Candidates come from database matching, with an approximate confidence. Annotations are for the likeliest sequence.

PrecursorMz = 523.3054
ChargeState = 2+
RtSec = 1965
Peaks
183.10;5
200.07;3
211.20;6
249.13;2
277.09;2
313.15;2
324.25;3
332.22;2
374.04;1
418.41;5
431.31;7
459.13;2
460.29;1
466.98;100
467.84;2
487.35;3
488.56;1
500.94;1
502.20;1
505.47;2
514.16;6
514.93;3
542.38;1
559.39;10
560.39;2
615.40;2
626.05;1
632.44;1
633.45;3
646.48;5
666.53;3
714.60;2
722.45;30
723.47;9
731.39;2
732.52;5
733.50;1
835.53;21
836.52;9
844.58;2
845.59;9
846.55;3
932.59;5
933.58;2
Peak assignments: 332.22 y3 +NAK, 431.31 y4 +V, 559.39 y5 +Q, 722.45 y6 +Y, 835.53 y7 +I, 418.41 y7 2+, 932.59 y8 +P, 466.98 y8 2+, 211.20 b2 +LP, 324.25 b3 +I, 487.35 b4 +Y, 615.40 b5 +Q, 183.10 a2, 560.39 y5 13C, 723.47 y6 13C, 836.52 y7 13C, 933.58 y8 13C
Suggested sequence: LPIYQVNAK [confident]
Chemical formula: C49H80N12O13
Theoretical neutral mass: 1044.5968 Da
Share of listed intensity explained: 76%
Backbone bonds with an ion: 6 of 8
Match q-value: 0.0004
Precursor neutral mass: 1044.596 Da
Order taken from the database: N7-K9

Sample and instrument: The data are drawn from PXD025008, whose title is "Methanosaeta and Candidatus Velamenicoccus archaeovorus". Sample conditions: run type: fraction series; organism: Methanosaeta and Candidatus Velamenicoccus archaeovorus (enrichment culture); material: cells; medium: methanogenic medium with limonene as carbon source; fraction: gel slice 10. Protein digestion was performed with trypsin. Instrument: LTQ Orbitrap Velos; fragmentation: CID. Low-resolution MS/MS; allow 0.5 m/z on fragment masses.